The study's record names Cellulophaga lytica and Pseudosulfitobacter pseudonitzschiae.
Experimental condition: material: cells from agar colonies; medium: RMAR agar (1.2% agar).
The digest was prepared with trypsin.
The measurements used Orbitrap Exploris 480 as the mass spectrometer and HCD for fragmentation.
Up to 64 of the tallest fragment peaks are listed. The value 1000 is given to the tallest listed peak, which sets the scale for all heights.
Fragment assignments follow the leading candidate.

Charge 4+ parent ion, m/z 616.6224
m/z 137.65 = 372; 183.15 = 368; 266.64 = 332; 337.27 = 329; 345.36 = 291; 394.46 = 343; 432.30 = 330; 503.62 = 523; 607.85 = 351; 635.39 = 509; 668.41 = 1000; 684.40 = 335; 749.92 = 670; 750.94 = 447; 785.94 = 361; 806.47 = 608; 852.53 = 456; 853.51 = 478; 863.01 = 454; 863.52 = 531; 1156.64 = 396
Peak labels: y11(2+) = 635.39 | b6 = 668.41 | y13(2+) = 749.92 | y14(2+) = 806.47 | b8 = 852.53 | y15(2+) = 863.01 | y10 = 1156.64
Putative peptide: KLNVNVALLTQIVDKELQSLPK 90%
Modifications: none; Chemical formula: C111H195N29O33; Calculated monoisotopic mass: 2462.4472 Da; Mass error: +5.4 ppm; Share of listed intensity explained: 43%; From protein: Chaperone protein ClpB (clpB, F0R9X4); Residues: 52-73; Taxon: Cellulophaga lytica